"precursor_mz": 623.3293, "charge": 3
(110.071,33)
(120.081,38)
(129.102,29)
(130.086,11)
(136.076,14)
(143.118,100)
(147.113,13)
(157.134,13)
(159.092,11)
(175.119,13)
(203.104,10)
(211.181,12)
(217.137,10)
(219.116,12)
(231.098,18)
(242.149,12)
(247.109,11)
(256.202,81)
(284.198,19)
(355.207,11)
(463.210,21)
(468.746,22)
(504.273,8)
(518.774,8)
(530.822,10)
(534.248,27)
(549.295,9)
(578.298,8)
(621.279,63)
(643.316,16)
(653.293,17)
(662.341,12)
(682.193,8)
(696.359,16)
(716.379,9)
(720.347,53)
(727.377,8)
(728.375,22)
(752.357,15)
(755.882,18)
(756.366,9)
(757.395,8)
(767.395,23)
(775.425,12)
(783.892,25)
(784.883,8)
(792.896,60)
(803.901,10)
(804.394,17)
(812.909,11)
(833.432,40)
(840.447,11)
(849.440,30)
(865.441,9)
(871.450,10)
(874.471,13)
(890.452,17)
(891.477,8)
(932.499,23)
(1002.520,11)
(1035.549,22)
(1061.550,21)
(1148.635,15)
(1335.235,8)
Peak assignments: 175.119 is y1+; 463.210 is y4+; 534.248 is y5+; 621.279 is y6+; 720.347 is y7+; 833.432 is y8+; 932.499 is y9+; 1061.550 is y10+; 643.316 is y12++; 728.375 is y14++; 792.896 is y15++; 849.440 is y16++; 284.198 is b2+; 468.746 is b8++; 1035.549 is b9+; 1148.635 is b10+; 783.892 is y15-H2O++; 143.118 is a1+; 256.202 is a2+; 110.071 is Imm-H
Leading candidate: (cam)-LIEGLSHEVIVSAAC(cam)GR
Conf.: 75%
Precursor neutral mass: 1866.966 Da

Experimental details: Organism: Homo sapiens. Sample details: material: cell lysate affinity pull-down. Enzyme: trypsin. Fragmentation by HCD; spectra measured on Q Exactive Plus.